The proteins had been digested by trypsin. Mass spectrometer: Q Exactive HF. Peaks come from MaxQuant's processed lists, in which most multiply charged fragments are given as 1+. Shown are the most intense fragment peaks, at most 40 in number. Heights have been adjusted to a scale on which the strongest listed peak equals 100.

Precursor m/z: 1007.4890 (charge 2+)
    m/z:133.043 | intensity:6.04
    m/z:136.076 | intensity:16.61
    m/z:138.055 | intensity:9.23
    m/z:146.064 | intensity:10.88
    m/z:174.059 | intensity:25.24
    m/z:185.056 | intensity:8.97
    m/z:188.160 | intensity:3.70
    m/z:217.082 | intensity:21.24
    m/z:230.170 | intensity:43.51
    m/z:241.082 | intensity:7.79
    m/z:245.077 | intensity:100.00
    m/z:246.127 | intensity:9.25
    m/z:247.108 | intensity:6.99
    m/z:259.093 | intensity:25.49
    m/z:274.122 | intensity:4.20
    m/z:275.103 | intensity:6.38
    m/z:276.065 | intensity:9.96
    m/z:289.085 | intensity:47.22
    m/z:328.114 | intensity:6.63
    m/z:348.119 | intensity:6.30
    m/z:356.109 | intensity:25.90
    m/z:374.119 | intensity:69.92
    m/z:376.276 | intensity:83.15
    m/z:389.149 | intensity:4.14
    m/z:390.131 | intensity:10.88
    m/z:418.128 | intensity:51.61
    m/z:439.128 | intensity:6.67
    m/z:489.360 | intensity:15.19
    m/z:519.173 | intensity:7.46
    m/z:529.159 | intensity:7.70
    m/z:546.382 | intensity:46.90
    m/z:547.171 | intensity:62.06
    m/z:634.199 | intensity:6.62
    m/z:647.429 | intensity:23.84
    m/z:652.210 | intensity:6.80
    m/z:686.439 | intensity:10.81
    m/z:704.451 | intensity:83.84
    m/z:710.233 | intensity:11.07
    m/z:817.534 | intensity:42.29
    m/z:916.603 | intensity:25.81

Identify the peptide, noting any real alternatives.
(+42.01)-MDEEYDC(+57.02)IVLGTGLK(+229.16)
Probability correct: 99%

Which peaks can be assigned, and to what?
376.276 (y1); 489.360 (y2); 546.382 (y3); 647.429 (y4); 704.451 (y5); 817.534 (y6); 916.603 (y7); 174.059 (b1); 289.085 (b2); 418.128 (b3); 547.171 (b4); 710.233 (b5); 686.439 (y5-H2O); 529.159 (b4-H2O); 146.064 (a1); 390.131 (a3); 519.173 (a4); 217.082 (internal-DE-CO); 241.082 (internal-EE-H2O); 245.077 (internal-DE); 246.127 (internal-C(+57.02)I-CO); 259.093 (internal-EE); 274.122 (internal-C(+57.02)I); 276.065 (internal-DC(+57.02)); 356.109 (internal-DEE-H2O); 374.119 (internal-DEE); 389.149 (internal-DC(+57.02)I); 439.128 (internal-YDC(+57.02)); 133.043 (immonium C(cam)); 136.076 (immonium Y); 230.170 (cleaved tag)

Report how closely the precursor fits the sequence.
-0.2 ppm, based on a calculated m/z of 1007.4892.